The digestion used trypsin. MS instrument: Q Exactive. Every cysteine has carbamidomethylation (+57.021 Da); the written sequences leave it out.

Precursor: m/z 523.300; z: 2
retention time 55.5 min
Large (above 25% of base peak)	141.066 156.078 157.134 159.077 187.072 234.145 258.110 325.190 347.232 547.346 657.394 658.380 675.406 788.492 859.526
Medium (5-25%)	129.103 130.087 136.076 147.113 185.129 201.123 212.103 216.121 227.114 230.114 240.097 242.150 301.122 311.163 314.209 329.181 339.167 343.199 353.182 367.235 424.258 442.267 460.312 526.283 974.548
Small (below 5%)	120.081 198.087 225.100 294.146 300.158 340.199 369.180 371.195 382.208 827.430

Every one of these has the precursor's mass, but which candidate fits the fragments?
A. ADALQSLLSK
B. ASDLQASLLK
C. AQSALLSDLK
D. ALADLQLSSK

Best fit: A
Matched b and y ion counts: 12 for A, 4 for B, 2 for C and 6 for D.

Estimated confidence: very high, 99%
Peak annotations: y(1)-H2O = 129.103, y(1)-NH3 = 130.087, y(1) = 147.113, internal-AL-CO = 157.134, a(2) = 159.077, internal-AL = 185.129, b(2) = 187.072, internal-SL = 201.123, a(3) = 230.114, y(2) = 234.145, b(3)-H2O = 240.097, internal-LQ = 242.150, b(3) = 258.110, internal-DAL = 300.158, internal-SLL = 314.209, internal-LQS = 329.181, a(4) = 343.199, y(3) = 347.232, b(4)-H2O = 353.182, b(4) = 371.195, internal-LQSL = 442.267, y(4) = 460.312, y(5) = 547.346, y(6)-H2O = 657.394, y(6)-NH3 = 658.380, y(6) = 675.406, y(7) = 788.492, y(8) = 859.526, y(9) = 974.548